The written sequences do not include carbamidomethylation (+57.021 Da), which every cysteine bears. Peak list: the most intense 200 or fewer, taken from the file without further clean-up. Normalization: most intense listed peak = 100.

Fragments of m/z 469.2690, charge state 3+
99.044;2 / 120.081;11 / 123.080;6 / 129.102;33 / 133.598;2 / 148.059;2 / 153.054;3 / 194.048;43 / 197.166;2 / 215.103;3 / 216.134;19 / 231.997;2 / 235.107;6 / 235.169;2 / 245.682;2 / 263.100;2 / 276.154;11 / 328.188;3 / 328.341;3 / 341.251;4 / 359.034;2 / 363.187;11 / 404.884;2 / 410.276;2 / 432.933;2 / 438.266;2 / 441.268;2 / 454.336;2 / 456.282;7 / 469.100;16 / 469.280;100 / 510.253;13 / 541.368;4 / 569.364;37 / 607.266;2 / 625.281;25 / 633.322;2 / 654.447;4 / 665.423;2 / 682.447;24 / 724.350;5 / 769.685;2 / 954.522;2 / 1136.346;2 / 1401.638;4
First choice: KLVDLLVDFSKE
How sure: 99%
Theoretical neutral mass: 1404.7864 Da
Error: -0.9 ppm
Intensity explained: 45%
Cleavages seen: 9 of 11
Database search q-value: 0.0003
Protein: Lipoprotein (SAMN05444388_101765, A0A1M5H9Y4)
Protein positions: 130-141
Organism: Flavobacterium johnsoniae
Observed mass: 1404.785 Da
Order not fixed by the main ion series: K1-V3
Fragment assignments: 120.081 -> F immonium, 148.059 -> y1, 215.103 -> internal-VD, 216.134 -> internal-SK, 235.107 -> internal-FS, 263.100 -> internal-DF, 276.154 -> y2, 328.188 -> internal-LVD, 341.251 -> b3, 363.187 -> y3, 438.266 -> b4-H2O, 441.268 -> internal-LVDL, 456.282 -> b4, 510.253 -> y4, 541.368 -> a5, 569.364 -> b5, 607.266 -> y5-H2O, 625.281 -> y5, 665.423 -> b6-NH3, 682.447 -> b6, 724.350 -> y6

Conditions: Origin (species): Flavobacterium johnsoniae. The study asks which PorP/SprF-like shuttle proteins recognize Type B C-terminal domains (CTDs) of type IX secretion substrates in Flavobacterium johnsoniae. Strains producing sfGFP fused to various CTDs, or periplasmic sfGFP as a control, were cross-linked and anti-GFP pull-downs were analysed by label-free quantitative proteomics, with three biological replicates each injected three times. The sample: strain: CJ1827 (streptomycin-resistant derivative of ATCC 17061); material: cell lysate; medium: Casitone Yeast Extract (CYE); extract: anti-GFP co-immunoprecipitation after DSSO cross-linking. The protease here was trypsin. Instrument = Q Exactive Plus. Processing: isotope clusters collapsed and converted to charge 1; other peaks left as measured.